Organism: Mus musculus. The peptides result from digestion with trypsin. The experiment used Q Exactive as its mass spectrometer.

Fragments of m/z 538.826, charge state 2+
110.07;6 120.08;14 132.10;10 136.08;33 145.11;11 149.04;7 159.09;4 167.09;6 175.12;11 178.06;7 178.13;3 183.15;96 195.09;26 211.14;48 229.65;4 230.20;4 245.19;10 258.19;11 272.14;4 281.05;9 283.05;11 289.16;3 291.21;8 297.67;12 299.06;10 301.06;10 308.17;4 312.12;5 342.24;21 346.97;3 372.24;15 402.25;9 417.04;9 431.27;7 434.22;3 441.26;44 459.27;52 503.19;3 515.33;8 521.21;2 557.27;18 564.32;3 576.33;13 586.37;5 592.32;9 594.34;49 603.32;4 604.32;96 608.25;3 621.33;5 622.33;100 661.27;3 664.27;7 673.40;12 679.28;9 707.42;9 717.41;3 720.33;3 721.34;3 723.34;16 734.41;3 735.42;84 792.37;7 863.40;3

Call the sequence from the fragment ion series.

Taking the precursor at m/z 538.826 with its charge of 2+, we get a neutral mass of 1075.637 Da.

From a start of water plus a proton (19.018), the y ions read from the C-terminal end:
y1 132.10: +113.08 = L/I
y2 245.19: +113.09 = L/I
y3 342.24: +97.05 = P
Last y ion to MH+: 734.40 = an open gap

b ladder as read from the N-terminus, with a proton (1.007) as the base:
b1 258.19: +257.18 = L/I with the terminal +144.10
b2 372.24: +114.05 = N
b3 459.27: +87.03 = S
b4 622.33: +163.06 = Y
b5 735.42: +113.09 = L/I
Interval from the last b ion to the full peptide (MH+ less H2O): 323.21 = an open gap

Peptide: [iTRAQ4plex]-INSYIPIL | calculated mass: 1075.640 Da. Telling L from I takes more than these masses.

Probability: 99%
Labelled peaks:
132.10 → y1 +L
245.19 → y2 +I
342.24 → y3 +P
258.19 → b1 +[iTRAQ4plex]-I
372.24 → b2 +N
459.27 → b3 +S
622.33 → b4 +Y
735.42 → b5 +I
441.26 → b3-18
604.32 → b4-18
717.41 → b5-18
230.20 → a1
431.27 → a3
594.34 → a4
707.42 → a5
183.15 → int IP-28
211.14 → int IP
136.08 → imm Y
145.11 → cleaved tag